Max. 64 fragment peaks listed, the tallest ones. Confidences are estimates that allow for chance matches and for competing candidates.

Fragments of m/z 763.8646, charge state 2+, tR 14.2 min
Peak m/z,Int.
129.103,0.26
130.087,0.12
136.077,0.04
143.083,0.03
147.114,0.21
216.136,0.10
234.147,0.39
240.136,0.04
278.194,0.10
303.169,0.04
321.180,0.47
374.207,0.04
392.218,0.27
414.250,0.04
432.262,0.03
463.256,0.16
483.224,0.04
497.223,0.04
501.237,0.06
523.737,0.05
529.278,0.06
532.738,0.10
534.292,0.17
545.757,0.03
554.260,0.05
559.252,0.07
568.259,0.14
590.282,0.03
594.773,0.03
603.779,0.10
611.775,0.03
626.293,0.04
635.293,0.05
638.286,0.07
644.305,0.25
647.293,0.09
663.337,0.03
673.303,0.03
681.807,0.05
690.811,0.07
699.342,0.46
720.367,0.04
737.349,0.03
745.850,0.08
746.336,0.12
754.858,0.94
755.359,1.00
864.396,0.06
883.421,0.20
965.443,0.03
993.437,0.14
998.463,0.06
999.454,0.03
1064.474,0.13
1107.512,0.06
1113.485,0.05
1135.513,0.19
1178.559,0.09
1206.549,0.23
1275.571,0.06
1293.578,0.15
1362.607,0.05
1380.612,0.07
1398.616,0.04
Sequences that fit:
- EKRDDGYEAAASSK | 99%
Mods: none; Formula: C62H99N19O26; Explained intensity: 90%; Cleavages seen: 12 of 13; Protein match: U4/U6.U5 tri-snRNP-associated protein 1 (SART1, O43290); Protein positions: 96-109; Taxon: Homo sapiens
Ions assigned: 755.359 [precursor-H2O++ isotope]; 754.858 [precursor-H2O++]; 321.180 [y3+]; 699.342 [y13++]; 234.147 [y2+]; 392.218 [y4+]; 129.103 [y1-H2O+]; 644.305 [b5+]; 1206.549 [b11+]; 147.114 [y1+]; 883.421 [y9+]; 1135.513 [b10+]; 534.292 [y6+]; 463.256 [y5+]; 1293.578 [b12+]; 993.437 [b8+]; 568.259 [b10++]; 1064.474 [b9+]; 130.087 [y1-NH3+]; 603.779 [b11++]; 532.738 [b9++]; 216.136 [y2-H2O+]; 1178.559 [a11+]; 647.293 [b12++]; 638.286 [b12-H2O++]; 559.252 [b10-H2O++]; 690.811 [b13++]; 1380.612 [b13+]; 864.396 [b7+]; 529.278 [b4+]; 1107.512 [a10+]; 1275.571 [b12-H2O+]; 681.807 [b13-H2O++]; 523.737 [b9-H2O++]; 1362.607 [b13-H2O+]; 635.293 [y12++]; 1113.485 [y11+]; 136.077 [immonium Y]; 497.223 [b8++]; 303.169 [y3-H2O+]; 414.250 [b3+]; 374.207 [y4-H2O+]; 626.293 [b5-H2O+]; 240.136 [b2-H2O+]; 663.337 [y7+]; 594.773 [b11-H2O++]; 965.443 [a8+]; 143.083 [int AA]

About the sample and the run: Sample species: Homo sapiens. Experimental condition: extract: whole proteome; method: triplex SILAC (light/medium/heavy), basic reversed-phase fractionation, Q Exactive; silac mix: light lenalidomide 1 uM, medium lenalidomide 10 uM, heavy DMSO; fraction: 03. The peptides come from proteins digested with trypsin. Fragmented by HCD.